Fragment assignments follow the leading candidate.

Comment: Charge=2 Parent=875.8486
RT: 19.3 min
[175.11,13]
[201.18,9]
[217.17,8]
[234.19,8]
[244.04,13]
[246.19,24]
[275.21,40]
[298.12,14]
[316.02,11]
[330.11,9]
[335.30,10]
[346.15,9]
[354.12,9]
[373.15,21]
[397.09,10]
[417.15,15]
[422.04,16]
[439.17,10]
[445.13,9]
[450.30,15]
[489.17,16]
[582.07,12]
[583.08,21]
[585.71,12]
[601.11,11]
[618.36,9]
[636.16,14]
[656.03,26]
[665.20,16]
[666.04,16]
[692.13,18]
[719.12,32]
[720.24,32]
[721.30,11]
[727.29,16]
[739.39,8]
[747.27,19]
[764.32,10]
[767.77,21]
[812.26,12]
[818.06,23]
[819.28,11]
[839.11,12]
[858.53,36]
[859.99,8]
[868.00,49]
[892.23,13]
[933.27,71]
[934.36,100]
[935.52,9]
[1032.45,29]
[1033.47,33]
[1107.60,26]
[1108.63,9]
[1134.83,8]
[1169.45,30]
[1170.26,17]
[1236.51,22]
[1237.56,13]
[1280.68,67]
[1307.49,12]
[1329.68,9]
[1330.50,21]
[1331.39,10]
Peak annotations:
933.27: y(8)
275.21: b(2)
719.12: b(5)
1169.45: y(10)
1032.45: y(9)
246.19: y(2)
818.06: b(6)
747.27: y(6)
1170.26: y(10) iso1
489.17: y(4)
665.20: y(11)^2
422.04: b(3)
175.11: y(1)
582.07: b(4)
601.11: y(5)-NH3
618.36: y(5)
1329.68: y(11)
Sequence: [Carbamidomethyl]-C[Carbamidomethyl]GFC[Carbamidomethyl]HVGEEENEAR [strong]
Molecular formula: C69H103N23O27S2; Monoisotopic mass: 1749.6835 Da; Precursor error: -0.5 ppm; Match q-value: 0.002; Protein: PHD finger protein 6 (PHF6, Q8IWS0); Position in protein: 212-225; Order taken from the database: C1-G2, G7-E8, N11-E12

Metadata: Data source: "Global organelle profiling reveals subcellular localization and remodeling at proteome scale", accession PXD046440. Species listed for the study: Homo sapiens and Human coronavirus OC43. Conditions of this sample: strain: HEK293; material: cells. The digesting enzyme was trypsin. Spectra were recorded on Orbitrap Fusion Lumos using HCD fragmentation. Fragment tolerance: 0.5 m/z.